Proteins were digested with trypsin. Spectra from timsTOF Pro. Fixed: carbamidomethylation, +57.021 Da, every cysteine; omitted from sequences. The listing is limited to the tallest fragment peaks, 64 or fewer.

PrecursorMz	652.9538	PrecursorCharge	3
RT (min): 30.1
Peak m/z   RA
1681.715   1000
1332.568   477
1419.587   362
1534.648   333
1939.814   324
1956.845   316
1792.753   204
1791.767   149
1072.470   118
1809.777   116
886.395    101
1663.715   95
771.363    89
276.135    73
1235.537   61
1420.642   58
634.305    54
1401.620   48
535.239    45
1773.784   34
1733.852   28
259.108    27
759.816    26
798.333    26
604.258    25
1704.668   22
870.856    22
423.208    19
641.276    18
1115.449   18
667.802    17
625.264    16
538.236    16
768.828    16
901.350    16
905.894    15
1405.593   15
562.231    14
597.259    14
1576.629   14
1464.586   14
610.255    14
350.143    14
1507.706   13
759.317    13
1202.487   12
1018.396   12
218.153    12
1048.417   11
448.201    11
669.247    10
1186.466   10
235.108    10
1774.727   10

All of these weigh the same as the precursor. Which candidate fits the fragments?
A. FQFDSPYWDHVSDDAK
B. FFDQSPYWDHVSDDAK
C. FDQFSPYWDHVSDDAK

Which one? A, FQFDSPYWDHVSDDAK. Ion types: b and y; matched: 17 for A, 13 for B and 13 for C.

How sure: 0.99
Explained peaks: 218.153 y2, 448.201 y4, 535.239 y5, 634.305 y6, 771.363 y7, 886.395 y8, 1072.470 y9, 1235.537 y10, 1332.568 y11, 1534.648 y13, 1681.715 y14, 1809.777 y15, 276.135 b2, 423.208 b3, 538.236 b4, 625.264 b5, 1186.466 b9, 1401.620 y12-18, 759.317 y13-17^2, 1663.715 y14-18, 1791.767 y15-18, 259.108 b2-17, 1405.593 b11-17, 1792.753 b15-18, 1956.845 p, 562.231 int(PYWD)